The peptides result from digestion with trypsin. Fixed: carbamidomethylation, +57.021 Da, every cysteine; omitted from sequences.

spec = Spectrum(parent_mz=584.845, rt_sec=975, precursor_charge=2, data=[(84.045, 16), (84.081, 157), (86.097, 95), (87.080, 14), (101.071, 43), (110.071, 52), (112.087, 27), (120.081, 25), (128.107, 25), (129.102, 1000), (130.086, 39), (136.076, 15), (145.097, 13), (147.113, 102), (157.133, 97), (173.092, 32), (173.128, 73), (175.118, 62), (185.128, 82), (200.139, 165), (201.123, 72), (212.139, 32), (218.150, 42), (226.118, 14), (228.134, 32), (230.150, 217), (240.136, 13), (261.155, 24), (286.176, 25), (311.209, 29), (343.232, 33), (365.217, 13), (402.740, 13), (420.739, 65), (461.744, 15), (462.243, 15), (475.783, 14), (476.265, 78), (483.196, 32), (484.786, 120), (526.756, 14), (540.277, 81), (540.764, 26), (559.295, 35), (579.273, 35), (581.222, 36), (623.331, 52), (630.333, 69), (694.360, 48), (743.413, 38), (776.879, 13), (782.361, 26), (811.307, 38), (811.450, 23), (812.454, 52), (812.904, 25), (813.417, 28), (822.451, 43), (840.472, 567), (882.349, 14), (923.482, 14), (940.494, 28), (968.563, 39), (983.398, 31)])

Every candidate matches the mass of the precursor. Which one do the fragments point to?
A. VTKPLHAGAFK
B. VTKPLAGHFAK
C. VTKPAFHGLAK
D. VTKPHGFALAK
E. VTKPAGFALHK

Chosen: B (VTKPLAGHFAK). The counts of b and y ions that match are 10 for A, 12 for B, 9 for C, 9 for D and 7 for E.

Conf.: 0.99
Fragment matches: immonium K-NH3 (84.081), immonium L/I (86.097), immonium H (110.071), immonium F (120.081), y1-H2O (129.102), y1-NH3 (130.086), y1 (147.113), a2 (173.128), y2-H2O (200.139), b2 (201.123), y2 (218.150), b3-H2O (311.209), y3 (365.217), b8(2+) (402.740), y8(2+) (420.739), y9(2+) (484.786), y5 (559.295), internal-PLAGHF (623.331), y6 (630.333), y7 (743.413), y8 (840.472), y9 (968.563)